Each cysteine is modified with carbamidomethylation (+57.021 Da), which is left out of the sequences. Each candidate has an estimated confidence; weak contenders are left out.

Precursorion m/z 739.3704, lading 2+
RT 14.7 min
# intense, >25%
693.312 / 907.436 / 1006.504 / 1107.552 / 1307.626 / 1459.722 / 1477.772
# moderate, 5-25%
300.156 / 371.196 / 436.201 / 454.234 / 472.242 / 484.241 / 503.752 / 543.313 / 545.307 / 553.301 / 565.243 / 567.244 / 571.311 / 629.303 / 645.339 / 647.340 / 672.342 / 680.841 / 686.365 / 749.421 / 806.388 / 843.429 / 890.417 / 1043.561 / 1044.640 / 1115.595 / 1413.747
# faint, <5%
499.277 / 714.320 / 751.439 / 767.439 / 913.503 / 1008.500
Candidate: VAEATVTIQEGM[Oxidation]GR (99%)
Monoisotopic mass: 1476.7242 Da | Precursor mass error: +1.4 ppm | Intensity explained: 60% | Neutral mass: 1476.726 Da | Order not fixed by the main ion series: V1-A2, I8-Q9, G11-R14
Peak labels: 436.201 (y4+) | 565.243 (y5+) | 806.388 (y7+) | 907.436 (y8+) | 1006.504 (y9+) | 503.752 (y9++) | 1107.552 (y10+) | 1307.626 (y12+) | 300.156 (b3+) | 371.196 (b4+) | 472.242 (b5+) | 571.311 (b6+) | 913.503 (b9+) | 629.303 (y6-CH4SO+) | 890.417 (y8-NH3+) | 680.841 (y13-H2O++) | 454.234 (b5-H2O+) | 553.301 (b6-H2O+) | 767.439 (b8-H2O+) | 543.313 (a6+)

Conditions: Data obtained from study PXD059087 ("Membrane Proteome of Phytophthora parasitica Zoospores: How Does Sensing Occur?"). The sample was prepared from Phytophthora nicotianae. Conditions of this sample: material: zoospore flagella membrane fraction; time: zoospore stage; medium: V8 liquid medium, then 2% water agar for 7 days, zoospores released in water; extract: membrane-enriched (Mem-PER), SDS-PAGE gel band in-gel tryptic digest. Digested with trypsin. The measurements were made on timsTOF Pro.